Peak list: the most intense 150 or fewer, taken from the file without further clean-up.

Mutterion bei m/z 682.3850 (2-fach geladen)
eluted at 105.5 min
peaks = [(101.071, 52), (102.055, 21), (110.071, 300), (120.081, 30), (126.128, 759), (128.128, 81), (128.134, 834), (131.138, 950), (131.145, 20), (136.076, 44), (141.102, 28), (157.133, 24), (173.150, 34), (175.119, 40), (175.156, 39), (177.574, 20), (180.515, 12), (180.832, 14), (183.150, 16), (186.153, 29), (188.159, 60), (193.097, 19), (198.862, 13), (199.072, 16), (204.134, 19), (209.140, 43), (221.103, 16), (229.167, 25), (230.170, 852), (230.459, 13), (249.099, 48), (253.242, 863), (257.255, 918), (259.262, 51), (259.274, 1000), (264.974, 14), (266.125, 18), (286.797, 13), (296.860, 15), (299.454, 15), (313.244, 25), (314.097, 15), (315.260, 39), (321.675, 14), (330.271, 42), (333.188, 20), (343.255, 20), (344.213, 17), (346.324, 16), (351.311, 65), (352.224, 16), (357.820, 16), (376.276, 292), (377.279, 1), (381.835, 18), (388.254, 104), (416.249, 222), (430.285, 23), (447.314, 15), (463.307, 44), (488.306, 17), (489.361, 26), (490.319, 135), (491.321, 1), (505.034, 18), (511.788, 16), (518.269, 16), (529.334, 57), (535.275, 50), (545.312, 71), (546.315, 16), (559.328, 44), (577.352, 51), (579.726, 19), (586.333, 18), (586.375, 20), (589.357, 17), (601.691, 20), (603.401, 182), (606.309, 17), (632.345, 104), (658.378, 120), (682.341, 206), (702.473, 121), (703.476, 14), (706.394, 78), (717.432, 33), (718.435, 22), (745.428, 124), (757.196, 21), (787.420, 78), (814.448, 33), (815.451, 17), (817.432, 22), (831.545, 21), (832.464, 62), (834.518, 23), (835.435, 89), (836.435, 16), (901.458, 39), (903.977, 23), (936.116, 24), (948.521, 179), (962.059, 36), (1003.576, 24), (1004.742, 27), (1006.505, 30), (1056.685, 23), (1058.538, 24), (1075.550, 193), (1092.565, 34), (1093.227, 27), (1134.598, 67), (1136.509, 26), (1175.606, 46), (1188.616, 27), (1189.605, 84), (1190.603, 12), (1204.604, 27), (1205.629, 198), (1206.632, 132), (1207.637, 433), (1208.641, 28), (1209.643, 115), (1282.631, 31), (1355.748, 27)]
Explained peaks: 376.276 y1, 463.307 y2, 577.352 y3, 706.394 y4, 835.435 y5, 948.521 y6, 416.249 b1, 529.334 b2, 658.378 b3, 787.420 b4, 901.458 b5, 817.432 y5-H2O, 388.254 a1, 102.055 Imm-E, 230.170 whole tag, 126.128 reporter, 128.128 reporter, 128.134 reporter, 131.138 reporter, 131.145 reporter, 377.279 y1 M+1, 836.435 y5 M+1
Putative peptide: [TMT6plex]-WLEENSK[TMT6plex]
Est. probability: 99%
Chemical formula: C56[13C]8H100N12[15N]2O18
Calculated mass: 1362.7549 Da
Matched intensity: 40%
Protein match: 3-hydroxyanthranilate 3,4-dioxygenase (MGAL_10B064668, A0A8B6H4A0)
Protein positions: 24-30
Precursor neutral mass: 1362.755 Da

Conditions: Derived from Mytilus galloprovincialis. Sample conditions: run type: fraction series; material: gills; mixed conditions: control, solvent control (acetone) and TDCPP 10 µg/L at 7 and 28 days; extract: high pH reversed-phase peptide fraction; fraction: fraction 4. Enzyme: trypsin. Acquisition was done on LTQ Orbitrap Elite.